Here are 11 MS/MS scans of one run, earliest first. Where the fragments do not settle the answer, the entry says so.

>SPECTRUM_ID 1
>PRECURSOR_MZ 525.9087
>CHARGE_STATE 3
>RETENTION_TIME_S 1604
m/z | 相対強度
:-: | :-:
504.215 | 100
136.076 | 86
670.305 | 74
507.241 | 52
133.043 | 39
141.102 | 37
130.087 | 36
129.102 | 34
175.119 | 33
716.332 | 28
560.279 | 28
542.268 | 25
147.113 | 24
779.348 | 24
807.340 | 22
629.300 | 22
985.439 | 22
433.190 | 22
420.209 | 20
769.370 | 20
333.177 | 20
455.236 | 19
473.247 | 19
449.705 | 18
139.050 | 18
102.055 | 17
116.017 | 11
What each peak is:
136.076	imm(Y)
670.305	y(6)
507.241	y(5)
133.043	imm(C(cam))
130.087	y(1)-NH3
129.102	y(1)-H2O
560.279	b(5)
542.268	b(5)-H2O
147.113	y(1)
779.348	a(7)
807.340	b(7)
629.300	b(6)-H2O
420.209	y(4)
769.370	y(7)
333.177	y(3)
455.236	b(4)-H2O
473.247	b(4)
102.055	imm(E)
Shortlist: {"[+57.0215]-RASTSSC[+57.0215]VYSSGEK": 0.65, "another sequence or form": 0.35}
Precursor neutral mass: 1574.704 Da

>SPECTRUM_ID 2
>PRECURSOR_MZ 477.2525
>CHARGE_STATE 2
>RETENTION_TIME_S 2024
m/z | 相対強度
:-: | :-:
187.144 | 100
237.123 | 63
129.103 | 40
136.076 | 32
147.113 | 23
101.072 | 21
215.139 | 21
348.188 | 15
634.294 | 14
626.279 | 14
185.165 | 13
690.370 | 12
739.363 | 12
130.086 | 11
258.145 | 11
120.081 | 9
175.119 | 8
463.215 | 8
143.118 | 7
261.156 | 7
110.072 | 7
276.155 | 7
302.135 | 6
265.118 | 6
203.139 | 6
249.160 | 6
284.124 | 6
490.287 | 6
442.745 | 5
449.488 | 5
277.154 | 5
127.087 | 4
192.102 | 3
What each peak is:
187.144	a(2)
129.103	y(1)-H2O
136.076	imm(Y)
147.113	y(1)
215.139	b(2)
626.279	y(5)
739.363	y(6)
130.086	y(1)-NH3
463.215	y(4)
261.156	y(2)
249.160	IY-CO internal
277.154	IY internal
Shortlist: {"TLIYSN[+0.9840]NK": 0.85, "TLIYSNN[+0.9840]K": 0.10}
Precursor error: +4.1 ppm | Protein match: Immmunoglobulin lambda light chain variable region (IGL, A0A0A1E458) | Precursor neutral mass: 952.490 Da

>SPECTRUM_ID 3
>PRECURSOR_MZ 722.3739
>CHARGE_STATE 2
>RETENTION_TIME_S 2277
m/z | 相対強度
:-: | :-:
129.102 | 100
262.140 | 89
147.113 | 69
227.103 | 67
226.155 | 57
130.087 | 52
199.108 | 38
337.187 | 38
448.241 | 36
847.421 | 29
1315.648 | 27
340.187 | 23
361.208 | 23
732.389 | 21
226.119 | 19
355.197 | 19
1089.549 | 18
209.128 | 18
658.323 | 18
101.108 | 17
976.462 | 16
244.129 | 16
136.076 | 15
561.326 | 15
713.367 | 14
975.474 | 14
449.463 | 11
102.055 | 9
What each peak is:
129.102	y(1)-H2O
262.140	y(2)
147.113	y(1)
227.103	PE internal
226.155	b(2)
130.087	y(1)-NH3
199.108	PE-CO internal
337.187	b(3)-H2O
448.241	y(4)
847.421	y(8)
1315.648	y(12)
340.187	PEI internal
361.208	y(3)
732.389	y(7)
355.197	b(3)
1089.549	y(10)
209.128	b(2)-NH3
658.323	y(12)^2
101.108	a(1)
976.462	y(9)
244.129	y(2)-H2O
561.326	y(5)
713.367	p-H2O^2
102.055	imm(E)
Shortlist: {"KPEIEN[+0.9840]GNLSVDK": 0.98}
Precursor error: +5.5 ppm | Protein match: Sushi domain-containing protein (LOC106783161, F6YWC0) | Precursor neutral mass: 1442.733 Da

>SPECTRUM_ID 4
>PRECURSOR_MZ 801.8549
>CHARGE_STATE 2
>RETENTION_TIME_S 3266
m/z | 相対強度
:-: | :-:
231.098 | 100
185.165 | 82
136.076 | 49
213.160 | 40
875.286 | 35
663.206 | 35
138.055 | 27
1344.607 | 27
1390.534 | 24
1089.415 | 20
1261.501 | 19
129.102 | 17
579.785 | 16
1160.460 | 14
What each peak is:
231.098	y(2)
185.165	a(2)
136.076	imm(Y)
213.160	b(2)
875.286	y(7)
1390.534	y(12)
1089.415	y(9)
1261.501	y(11)
1160.460	y(10)
Shortlist: {"IVETALTPDSC[+57.0215]YPD with a sodium ion in place of a proton (+21.982 Da); the site is not settled": 0.40, "another sequence or form": 0.60}
Precursor neutral mass: 1601.695 Da

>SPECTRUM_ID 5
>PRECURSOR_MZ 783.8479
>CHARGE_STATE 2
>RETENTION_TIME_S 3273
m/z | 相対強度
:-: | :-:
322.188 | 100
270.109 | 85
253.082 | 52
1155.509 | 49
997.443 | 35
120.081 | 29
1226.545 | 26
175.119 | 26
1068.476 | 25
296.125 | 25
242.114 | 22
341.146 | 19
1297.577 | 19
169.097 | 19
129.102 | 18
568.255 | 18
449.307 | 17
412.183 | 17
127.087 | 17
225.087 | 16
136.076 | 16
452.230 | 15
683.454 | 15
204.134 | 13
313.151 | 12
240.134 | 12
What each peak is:
322.188	y(2)
270.109	b(2)
1155.509	y(10)
997.443	y(8)
120.081	imm(F)
1226.545	y(11)
175.119	y(1)
1068.476	y(9)
242.114	a(2)
341.146	b(3)
1297.577	y(12)
169.097	PA internal
568.255	y(4)
412.183	b(4)
313.151	a(3)
240.134	PAA internal
Shortlist: {"[+57.0215]-DPAASASNLDMDFR": 0.40, "D[+57.0215]PAASASNLDMDFR": 0.30, "another sequence or form": 0.30}
Precursor neutral mass: 1565.681 Da

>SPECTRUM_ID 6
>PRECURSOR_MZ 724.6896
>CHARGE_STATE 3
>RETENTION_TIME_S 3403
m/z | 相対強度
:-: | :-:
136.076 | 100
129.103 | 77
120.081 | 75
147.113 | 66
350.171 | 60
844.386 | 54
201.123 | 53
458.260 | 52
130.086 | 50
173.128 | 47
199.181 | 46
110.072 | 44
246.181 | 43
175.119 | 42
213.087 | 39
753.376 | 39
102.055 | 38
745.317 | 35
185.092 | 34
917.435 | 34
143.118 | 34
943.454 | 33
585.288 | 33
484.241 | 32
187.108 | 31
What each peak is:
129.103	y(1)-H2O
147.113	y(1)
844.386	b(7)
458.260	y(4)
130.086	y(1)-NH3
246.181	y(2)
102.055	imm(E)
745.317	b(6)
943.454	b(8)
585.288	b(5)
484.241	b(4)
Shortlist: {"[+57.0215]-TPEVTC[+57.0215]VVVDVSQENPDVK": 0.35, "another sequence or form": 0.65}
Precursor neutral mass: 2171.047 Da

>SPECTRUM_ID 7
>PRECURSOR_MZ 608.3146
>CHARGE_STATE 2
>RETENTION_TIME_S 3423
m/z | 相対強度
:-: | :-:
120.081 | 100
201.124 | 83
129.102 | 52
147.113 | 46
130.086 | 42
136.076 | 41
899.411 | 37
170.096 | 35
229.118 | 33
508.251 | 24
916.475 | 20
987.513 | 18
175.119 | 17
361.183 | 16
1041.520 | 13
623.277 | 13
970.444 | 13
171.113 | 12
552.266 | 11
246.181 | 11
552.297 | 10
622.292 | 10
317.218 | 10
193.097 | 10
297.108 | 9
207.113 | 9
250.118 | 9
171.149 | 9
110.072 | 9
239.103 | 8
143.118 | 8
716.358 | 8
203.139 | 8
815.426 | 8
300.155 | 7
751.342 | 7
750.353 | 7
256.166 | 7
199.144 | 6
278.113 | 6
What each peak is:
201.124	a(2)
129.102	y(1)-H2O
147.113	y(1)
130.086	y(1)-NH3
136.076	imm(Y)
899.411	b(8)
229.118	b(2)
916.475	y(8)
987.513	y(9)
970.444	b(9)
171.113	AV internal
246.181	y(2)
317.218	y(3)
143.118	AV-CO internal
716.358	y(6)
815.426	y(7)
300.155	b(3)
Shortlist: {"DLATVYVDAVK and a sodium ion in place of a proton (+21.982 Da), position not fixed by the fragments": 0.90}
Protein match: Apolipoprotein A-I (APOA1, A0A9L0RR06) | Precursor neutral mass: 1214.615 Da

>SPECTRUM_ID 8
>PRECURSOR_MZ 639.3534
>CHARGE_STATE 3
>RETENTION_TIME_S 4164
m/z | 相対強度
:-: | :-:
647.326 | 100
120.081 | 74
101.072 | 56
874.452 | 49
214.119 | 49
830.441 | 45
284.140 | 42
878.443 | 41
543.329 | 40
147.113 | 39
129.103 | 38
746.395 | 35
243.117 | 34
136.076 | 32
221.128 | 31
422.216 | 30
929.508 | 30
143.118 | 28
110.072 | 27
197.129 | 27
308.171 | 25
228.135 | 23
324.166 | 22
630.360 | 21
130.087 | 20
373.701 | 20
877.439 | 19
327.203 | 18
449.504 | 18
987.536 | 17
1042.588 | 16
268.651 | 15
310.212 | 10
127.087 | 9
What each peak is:
647.326	b(6)
101.072	imm(Q)
874.452	b(8)
830.441	y(7)
284.140	PW internal
543.329	y(4)
147.113	y(1)
129.103	y(1)-H2O
746.395	b(7)
422.216	b(4)
929.508	y(8)
143.118	a(1)
110.072	imm(H)
308.171	b(2)
228.135	QV internal
324.166	b(6)^2
630.360	y(5)
130.087	y(1)-NH3
373.701	b(7)^2
987.536	b(9)
1042.588	y(9)
Shortlist: {"[+57.0215]-LHGGPQVQLVAESPWLK": 0.55, "LH[+57.0215]GGPQVQLVAESPWLK": 0.20, "another sequence or form": 0.25}
Precursor neutral mass: 1915.038 Da

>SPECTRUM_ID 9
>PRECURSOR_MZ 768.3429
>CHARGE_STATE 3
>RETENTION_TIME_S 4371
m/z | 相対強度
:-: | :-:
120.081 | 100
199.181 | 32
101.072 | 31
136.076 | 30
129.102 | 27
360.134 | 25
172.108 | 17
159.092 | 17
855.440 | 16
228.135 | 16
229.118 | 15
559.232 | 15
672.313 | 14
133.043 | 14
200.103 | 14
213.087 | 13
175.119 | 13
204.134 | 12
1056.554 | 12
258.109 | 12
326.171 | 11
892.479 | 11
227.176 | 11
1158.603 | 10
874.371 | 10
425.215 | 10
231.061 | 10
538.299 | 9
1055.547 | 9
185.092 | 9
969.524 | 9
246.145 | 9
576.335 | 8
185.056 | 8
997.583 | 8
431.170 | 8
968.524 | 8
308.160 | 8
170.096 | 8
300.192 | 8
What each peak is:
120.081	imm(F)
101.072	a(1)
136.076	imm(Y)
360.134	b(3)
172.108	a(2)
228.135	y(2)-H2O
229.118	y(2)-NH3
559.232	b(5)
672.313	b(6)
133.043	imm(C(cam))
200.103	b(2)
258.109	QE internal
874.371	b(8)
246.145	y(2)
431.170	b(4)
Shortlist: {"[+57.0215]-AAC[+57.0215]AQLSDFLQEYGTQGC[+57.0215]QV": 0.40, "another sequence or form": 0.60}
Precursor neutral mass: 2302.007 Da

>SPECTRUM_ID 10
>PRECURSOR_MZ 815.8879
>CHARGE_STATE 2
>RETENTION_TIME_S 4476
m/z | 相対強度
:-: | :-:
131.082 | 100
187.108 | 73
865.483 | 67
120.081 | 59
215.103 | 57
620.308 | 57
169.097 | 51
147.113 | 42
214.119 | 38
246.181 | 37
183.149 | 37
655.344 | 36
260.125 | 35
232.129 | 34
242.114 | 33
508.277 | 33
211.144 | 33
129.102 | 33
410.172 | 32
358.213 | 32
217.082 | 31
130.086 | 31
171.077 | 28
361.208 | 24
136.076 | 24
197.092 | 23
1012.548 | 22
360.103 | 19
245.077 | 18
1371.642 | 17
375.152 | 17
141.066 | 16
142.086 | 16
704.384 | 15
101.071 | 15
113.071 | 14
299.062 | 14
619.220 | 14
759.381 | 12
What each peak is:
131.082	a(1)
187.108	DV-CO internal
865.483	y(7)
120.081	imm(F)
215.103	DV internal
620.308	PLFFD internal
147.113	y(1)
246.181	y(2)
183.149	PL-CO internal
655.344	y(5)
260.125	b(2)
232.129	a(2)
242.114	b(2)-H2O
508.277	y(4)
211.144	PL internal
129.102	y(1)-H2O
410.172	FFD internal
358.213	FPL internal
217.082	TD internal
130.086	y(1)-NH3
361.208	y(3)
1012.548	y(8)
360.103	DED internal
245.077	DE internal
1371.642	y(11)
375.152	b(3)
619.220	b(5)
Shortlist: {"[+57.0215]-TTDEDFPLFFDVK": 0.70, "another sequence or form": 0.30}
Precursor neutral mass: 1629.761 Da

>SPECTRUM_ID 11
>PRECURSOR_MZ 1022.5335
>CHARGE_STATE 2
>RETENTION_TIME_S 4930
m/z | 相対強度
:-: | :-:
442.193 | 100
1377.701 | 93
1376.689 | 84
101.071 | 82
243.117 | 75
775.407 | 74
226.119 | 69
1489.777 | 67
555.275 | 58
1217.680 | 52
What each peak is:
442.193	b(4)
1377.701	y(12) isotope
1376.689	y(12)
101.071	imm(Q)
775.407	y(6)
226.119	PQ internal
1489.777	y(13)
555.275	b(5)
Shortlist: {"SPQELLC[+57.0215]GASLISDRWVL": 0.60, "another sequence or form": 0.40}
Precursor neutral mass: 2043.052 Da

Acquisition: The sample analysed here came from Equus caballus. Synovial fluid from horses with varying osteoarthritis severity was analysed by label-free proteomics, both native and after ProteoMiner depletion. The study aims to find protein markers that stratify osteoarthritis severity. The digesting enzyme was trypsin. The mass spectrometer used for acquisition was Q Exactive.